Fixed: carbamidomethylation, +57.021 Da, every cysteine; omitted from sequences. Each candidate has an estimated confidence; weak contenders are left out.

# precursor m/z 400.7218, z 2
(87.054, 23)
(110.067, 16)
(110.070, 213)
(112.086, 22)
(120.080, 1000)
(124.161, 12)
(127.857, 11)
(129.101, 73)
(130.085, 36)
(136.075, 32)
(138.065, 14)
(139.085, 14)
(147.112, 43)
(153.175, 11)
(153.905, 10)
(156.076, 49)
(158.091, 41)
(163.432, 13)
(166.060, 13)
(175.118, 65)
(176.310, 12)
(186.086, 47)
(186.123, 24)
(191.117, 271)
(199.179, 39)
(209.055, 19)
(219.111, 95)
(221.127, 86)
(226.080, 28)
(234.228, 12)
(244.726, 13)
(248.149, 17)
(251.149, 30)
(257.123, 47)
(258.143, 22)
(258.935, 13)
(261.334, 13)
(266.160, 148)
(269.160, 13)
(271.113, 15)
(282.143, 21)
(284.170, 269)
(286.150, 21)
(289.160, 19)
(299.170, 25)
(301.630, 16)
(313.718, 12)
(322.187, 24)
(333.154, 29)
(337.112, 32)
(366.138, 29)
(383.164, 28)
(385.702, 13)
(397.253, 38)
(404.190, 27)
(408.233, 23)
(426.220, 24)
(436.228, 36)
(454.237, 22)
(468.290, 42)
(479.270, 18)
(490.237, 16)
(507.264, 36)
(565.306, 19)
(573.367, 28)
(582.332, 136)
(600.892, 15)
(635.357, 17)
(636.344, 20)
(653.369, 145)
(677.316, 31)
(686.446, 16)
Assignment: FANAIHK, very strong, 99%
Calculated mass: 799.4341 Da
Mass error: -6.3 ppm
Share of listed intensity explained: 73%
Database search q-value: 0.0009
Protein's organism: Flavobacterium johnsoniae
Measured neutral mass: 799.429 Da
Explained peaks: 147.112 [y1], 284.170 [y2], 397.253 [y3], 468.290 [y4], 582.332 [y5], 653.369 [y6], 219.111 [b2], 333.154 [b3], 404.190 [b4], 129.101 [y1-18], 130.085 [y1-17], 266.160 [y2-18], 565.306 [y5-17], 636.344 [y6-17], 191.117 [a2], 158.091 [internal AN-28], 186.086 [internal AN], 251.149 [internal IH], 257.123 [internal ANA], 299.170 [internal NAI], 322.187 [internal AIH], 436.228 [internal NAIH], 87.054 [imm N], 110.070 [imm H], 120.080 [imm F]

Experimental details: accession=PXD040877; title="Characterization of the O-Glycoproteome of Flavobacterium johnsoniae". The sample material stems from Flavobacterium johnsoniae UW101. The sample: strain: UW101; material: soluble fraction; extract: SDS-PAGE gel bands, trypsin digest. Protein cleavage by trypsin. Run on Orbitrap Fusion Lumos.